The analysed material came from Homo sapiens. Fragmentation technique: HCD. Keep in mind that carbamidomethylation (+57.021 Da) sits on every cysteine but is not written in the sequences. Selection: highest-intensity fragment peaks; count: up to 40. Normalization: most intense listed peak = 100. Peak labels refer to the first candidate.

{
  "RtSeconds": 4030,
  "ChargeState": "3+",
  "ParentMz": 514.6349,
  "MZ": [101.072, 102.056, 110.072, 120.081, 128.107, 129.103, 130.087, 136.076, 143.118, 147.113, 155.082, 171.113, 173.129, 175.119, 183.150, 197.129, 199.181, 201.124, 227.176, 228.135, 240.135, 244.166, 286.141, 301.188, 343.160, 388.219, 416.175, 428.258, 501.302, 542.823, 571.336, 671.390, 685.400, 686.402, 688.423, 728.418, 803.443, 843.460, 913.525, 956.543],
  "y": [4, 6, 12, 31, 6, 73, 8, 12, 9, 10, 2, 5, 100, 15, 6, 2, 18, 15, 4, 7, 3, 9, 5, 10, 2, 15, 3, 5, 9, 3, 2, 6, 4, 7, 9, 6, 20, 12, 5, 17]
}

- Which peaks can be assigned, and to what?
  147.113 y1, 244.166 y2, 301.188 y3, 388.219 y4, 501.302 y5, 843.460 y8, 956.543 y9, 542.823 y10²⁺, 671.390 y13²⁺, 201.124 b2, 129.103 y1-H2O, 130.087 y1-NH3, 173.129 a2, 143.118 internal-GL-CO, 155.082 internal-GP, 171.113 internal-GL, 199.181 internal-IL-CO, 227.176 internal-IL, 228.135 internal-NI, 343.160 internal-LDN

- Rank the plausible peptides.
  SLSGLKLDNILSGPK (0.99)

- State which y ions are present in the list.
  y1, y2, y3, y4, y5, y8, y9, y10 and y13.

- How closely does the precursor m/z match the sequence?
  That is an error of +0.3 ppm, since the calculated m/z is 514.6348.

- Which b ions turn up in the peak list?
  b2.

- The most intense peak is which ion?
  At m/z 173.129 the ion is a2, which denotes the first 2 residues (SL), charge 1+, minus CO.